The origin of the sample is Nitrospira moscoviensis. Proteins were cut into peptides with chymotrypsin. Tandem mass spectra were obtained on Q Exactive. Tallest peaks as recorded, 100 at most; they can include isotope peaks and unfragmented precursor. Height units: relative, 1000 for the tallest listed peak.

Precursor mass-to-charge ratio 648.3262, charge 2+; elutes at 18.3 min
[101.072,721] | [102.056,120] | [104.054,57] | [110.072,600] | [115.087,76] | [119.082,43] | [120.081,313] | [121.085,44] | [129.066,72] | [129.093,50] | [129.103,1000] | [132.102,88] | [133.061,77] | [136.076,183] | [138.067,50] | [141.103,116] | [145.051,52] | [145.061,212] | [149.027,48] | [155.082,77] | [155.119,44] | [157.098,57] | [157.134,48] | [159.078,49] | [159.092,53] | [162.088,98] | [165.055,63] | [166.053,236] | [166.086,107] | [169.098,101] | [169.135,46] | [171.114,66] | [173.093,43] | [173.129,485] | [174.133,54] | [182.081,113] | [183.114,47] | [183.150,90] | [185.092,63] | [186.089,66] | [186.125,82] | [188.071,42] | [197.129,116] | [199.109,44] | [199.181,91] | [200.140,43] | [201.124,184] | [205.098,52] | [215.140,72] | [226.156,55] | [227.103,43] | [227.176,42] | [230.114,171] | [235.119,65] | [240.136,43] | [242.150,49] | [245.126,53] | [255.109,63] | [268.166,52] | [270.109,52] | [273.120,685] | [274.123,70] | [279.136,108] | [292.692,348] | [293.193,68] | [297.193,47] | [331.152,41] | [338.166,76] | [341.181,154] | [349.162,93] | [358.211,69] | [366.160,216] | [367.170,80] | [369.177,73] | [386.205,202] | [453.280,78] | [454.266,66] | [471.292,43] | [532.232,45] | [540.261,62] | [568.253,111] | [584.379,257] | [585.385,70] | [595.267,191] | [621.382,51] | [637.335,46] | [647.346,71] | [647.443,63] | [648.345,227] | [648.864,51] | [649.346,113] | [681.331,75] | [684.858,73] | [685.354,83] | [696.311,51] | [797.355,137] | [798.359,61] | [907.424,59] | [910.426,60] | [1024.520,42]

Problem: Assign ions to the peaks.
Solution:
133.06: y1
230.11: y2
367.17: y3
595.27: y5
696.31: y6
797.36: y7
145.06: b2
273.12: b3
386.21: b4
349.16: y3-H2O
255.11: b3-H2O
369.18: b4-NH3
245.13: a3
358.21: a4
366.16: internal PMH
101.07: imm. Q
104.05: imm. M
110.07: imm. H
274.12: b3 13C
798.36: y7 13C

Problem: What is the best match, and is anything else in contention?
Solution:
1. SGQLITTPMHPN: 99%

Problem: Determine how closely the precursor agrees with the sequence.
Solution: By calculation the m/z is 648.3243, which means an error of +3.0 ppm.

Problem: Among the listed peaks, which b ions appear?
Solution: b2, b3 and b4.

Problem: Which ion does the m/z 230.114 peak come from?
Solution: m/z 230.114: y2, the last 2 residues (PN), charge 1+.

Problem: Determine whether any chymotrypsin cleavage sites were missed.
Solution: Yes, 1: after L4.